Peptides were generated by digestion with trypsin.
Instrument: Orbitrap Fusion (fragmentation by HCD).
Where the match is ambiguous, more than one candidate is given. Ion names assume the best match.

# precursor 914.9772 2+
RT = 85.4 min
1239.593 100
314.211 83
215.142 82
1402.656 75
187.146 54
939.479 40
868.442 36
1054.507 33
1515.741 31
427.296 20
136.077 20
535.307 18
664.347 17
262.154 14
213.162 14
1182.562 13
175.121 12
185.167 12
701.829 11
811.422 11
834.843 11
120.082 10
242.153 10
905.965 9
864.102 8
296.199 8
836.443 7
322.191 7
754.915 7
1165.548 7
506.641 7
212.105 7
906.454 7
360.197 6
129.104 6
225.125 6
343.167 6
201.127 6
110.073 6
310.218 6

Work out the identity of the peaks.
imm. F = 120.082, imm. Y = 136.077, y(1) = 175.121, int(IV-CO) = 185.167, a(2) = 187.146, int(IV) = 213.162, b(2) = 215.142, b(3)-H2O = 296.199, b(3) = 314.211, y(2) = 322.191, int(EGGV) = 343.167, b(4) = 427.296, y(5) = 535.307, y(6) = 664.347, y(13)^2+ = 701.829, y(7) = 811.422, y(8) = 868.442, prec-H2O^2+ = 905.965, prec-NH3^2+ = 906.454, y(9) = 939.479, y(10) = 1054.507, y(11)-NH3 = 1165.548, y(11) = 1182.562, y(12) = 1239.593, y(13) = 1402.656, y(14) = 1515.741

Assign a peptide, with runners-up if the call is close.
TIVLYGQDAGFEGGVFR
Match probability: 99%

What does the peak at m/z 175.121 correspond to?
The ion y(1) gives the peak at m/z 175.121; it corresponds to the last residue (R), charge 1+.